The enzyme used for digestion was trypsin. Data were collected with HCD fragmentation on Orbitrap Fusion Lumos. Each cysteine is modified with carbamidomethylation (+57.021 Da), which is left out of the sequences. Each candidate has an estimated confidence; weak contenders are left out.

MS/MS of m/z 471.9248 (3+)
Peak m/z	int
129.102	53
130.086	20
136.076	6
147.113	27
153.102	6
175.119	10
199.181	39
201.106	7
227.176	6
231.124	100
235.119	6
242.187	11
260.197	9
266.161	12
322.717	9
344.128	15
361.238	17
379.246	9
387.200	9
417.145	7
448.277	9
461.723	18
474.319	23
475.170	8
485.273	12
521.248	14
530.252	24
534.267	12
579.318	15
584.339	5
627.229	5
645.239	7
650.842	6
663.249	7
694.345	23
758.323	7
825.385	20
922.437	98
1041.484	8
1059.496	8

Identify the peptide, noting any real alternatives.
  IIKHPMDMSTIK (prob. 0.99)

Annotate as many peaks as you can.
y1-H2O at 129.102, y1-NH3 at 130.086, y1 at 147.113, a2 at 199.181, b2 at 227.176, int(HP) at 235.119, y2-H2O at 242.187, y2 at 260.197, int(KH) at 266.161, int(PMD) at 344.128, int(IKH) at 379.246, y4 at 448.277, y8^2+ at 461.723, b4-H2O at 474.319, int(PMDM) at 475.170, y9-H2O^2+ at 521.248, y9^2+ at 530.252, y5 at 579.318, y11^2+ at 650.842, int(PMDMST) at 663.249, y6 at 694.345, y7 at 825.385, y8 at 922.437, y9-H2O at 1041.484, y9 at 1059.496

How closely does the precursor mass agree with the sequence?
Computed m/z 471.9246, giving +0.4 ppm error.